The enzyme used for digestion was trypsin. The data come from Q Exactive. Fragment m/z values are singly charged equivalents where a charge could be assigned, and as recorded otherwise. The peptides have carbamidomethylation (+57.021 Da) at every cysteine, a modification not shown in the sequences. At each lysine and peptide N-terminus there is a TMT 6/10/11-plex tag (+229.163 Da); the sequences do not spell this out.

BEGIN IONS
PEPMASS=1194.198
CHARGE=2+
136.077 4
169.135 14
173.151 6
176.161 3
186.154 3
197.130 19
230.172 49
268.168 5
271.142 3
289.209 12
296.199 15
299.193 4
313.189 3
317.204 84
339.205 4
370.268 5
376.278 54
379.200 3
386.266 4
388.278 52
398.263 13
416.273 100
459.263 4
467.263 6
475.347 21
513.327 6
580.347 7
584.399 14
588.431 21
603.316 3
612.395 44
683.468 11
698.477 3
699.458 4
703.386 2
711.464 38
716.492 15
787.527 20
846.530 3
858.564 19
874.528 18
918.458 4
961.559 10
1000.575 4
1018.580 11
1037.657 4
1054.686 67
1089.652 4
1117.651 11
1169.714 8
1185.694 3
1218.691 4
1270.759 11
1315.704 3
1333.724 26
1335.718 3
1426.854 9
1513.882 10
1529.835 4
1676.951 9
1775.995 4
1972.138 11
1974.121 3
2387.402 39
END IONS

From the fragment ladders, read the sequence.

Given a precursor m/z of 1194.198 and a charge of 2+, the neutral mass equals 2386.381 Da.

y series | from C-terminus | start H2O + H+ (19.018):
y1 376.278: +357.260 = K(+229.16)
y2 475.347: +99.069 = V
y3 588.431: +113.084 = L/I
y4 716.492: +128.061 = Q
y5 787.527: +71.035 = A
y6 858.564: +71.037 = A
y8 1054.686: +196.122 = perhaps P + V (order unknown)
y9 1169.714: +115.028 = D
y10 1270.759: +101.045 = T
y(n) 1426.854: +156.095 = perhaps R, or G + V (order unknown)
y(n) 1513.882: +87.028 = S
y(n) 1676.951: +163.069 = Y
y(n) 1972.138: +295.187 = an unresolved gap
From the final y ion to the full peptide (MH+): 415.25 = perhaps W, or S + V, after taking off the terminal +229.16 (order unknown)

b series from the N-terminal end, starting value H+ (1.007):
b1 317.204: +316.197 = S with the terminal +229.16
b2 416.273: +99.069 = V
b3 513.327: +97.054 = P
b4 612.395: +99.068 = V
b5 711.464: +99.069 = V
b6 874.528: +163.064 = Y
b7 961.559: +87.031 = S
b8 1018.580: +57.021 = G
b9 1117.651: +99.071 = V
b10 1218.691: +101.040 = T
b11 1333.724: +115.033 = D
b13 1529.835: +196.111 = perhaps P + V (order unknown)

That gives SVPVVYSGVTD[196.111]AAQLVK; these steps do not settle the rest. Leu and Ile weigh the same, so both are written L.

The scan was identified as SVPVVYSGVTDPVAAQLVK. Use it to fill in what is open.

196.111 = PV (calculated 196.121)
Total: 2386.388 Da calculated, 2386.381 Da from the precursor.

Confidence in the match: near certain, 99%
Peak assignments: 376.28 y1 | 475.35 y2 | 588.43 y3 | 716.49 y4 | 787.53 y5 | 858.56 y6 | 1054.69 y8 | 1169.71 y9 | 1270.76 y10 | 1426.85 y12 | 1513.88 y13 | 1676.95 y14 | 1972.14 y17 | 317.20 b1 | 416.27 b2 | 513.33 b3 | 612.40 b4 | 711.46 b5 | 874.53 b6 | 961.56 b7 | 1018.58 b8 | 1117.65 b9 | 1218.69 b10 | 1333.72 b11 | 1529.84 b13 | 698.48 y4-H2O | 699.46 y4-NH3 | 1037.66 y8-NH3 | 398.26 b2-H2O | 1000.58 b8-H2O | 1315.70 b11-H2O | 289.21 a1 | 388.28 a2 | 584.40 a4 | 683.47 a5 | 846.53 a6 | 1089.65 a9 | 1185.69 precursor-NH3²⁺ | 2387.40 precursor | 169.14 VP-CO internal | 197.13 VP internal | 268.17 PVA internal | 271.14 AAQ internal | 296.20 VPV internal | 313.19 AQL internal | 339.21 PVAA internal | 459.26 PVVY internal | 467.26 PVAAQ internal | 580.35 PVAAQL internal | 603.32 PVVYSG internal | 136.08 Imm-Y | 230.17 intact tag